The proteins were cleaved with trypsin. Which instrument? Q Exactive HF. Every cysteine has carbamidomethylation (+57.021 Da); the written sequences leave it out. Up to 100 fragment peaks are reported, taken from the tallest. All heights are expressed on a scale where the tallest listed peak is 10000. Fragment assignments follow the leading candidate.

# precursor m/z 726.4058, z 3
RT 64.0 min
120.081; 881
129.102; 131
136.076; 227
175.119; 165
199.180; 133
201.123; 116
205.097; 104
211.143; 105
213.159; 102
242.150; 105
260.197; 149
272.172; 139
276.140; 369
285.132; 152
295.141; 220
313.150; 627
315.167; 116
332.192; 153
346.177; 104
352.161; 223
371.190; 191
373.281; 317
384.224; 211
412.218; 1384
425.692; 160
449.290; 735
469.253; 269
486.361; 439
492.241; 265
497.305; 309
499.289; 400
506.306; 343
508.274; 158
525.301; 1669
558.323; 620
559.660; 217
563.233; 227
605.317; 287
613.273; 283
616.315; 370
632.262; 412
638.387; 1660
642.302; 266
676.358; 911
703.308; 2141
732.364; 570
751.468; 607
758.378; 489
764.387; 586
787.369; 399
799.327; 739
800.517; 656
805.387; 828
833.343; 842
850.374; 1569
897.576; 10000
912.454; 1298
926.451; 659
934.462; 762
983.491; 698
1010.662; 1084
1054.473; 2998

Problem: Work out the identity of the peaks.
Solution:
- y2 +LK, 260.20
- y3 +L, 373.28
- y4 +I, 486.36
- y7 +SQV, 800.52
- y8 +P, 897.58
- y8++, 449.29
- y9 +L, 1010.66
- b5, 632.26
- b6 +A, 703.31
- b7 +F, 850.37
- b9 +FG, 1054.47
- y1-H2O, 129.10
- b7-NH3, 833.34
- int FG, 205.10
- int LP, 211.14
- int VI, 213.16
- int FF, 295.14
- int PSQ, 313.15
- int SQV, 315.17
- int LEQ, 371.19
- int PSQV, 412.22
- int PSQVI, 525.30
- int PSQVIL, 638.39
- imm. F, 120.08

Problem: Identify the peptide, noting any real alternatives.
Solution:
* M(+15.99)LEQNAFFGLLPSQVILLK, probability 0.99

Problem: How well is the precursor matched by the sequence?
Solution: With a calculated m/z of 726.4061, the error comes to -0.5 ppm.

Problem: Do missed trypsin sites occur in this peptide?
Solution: No missed sites.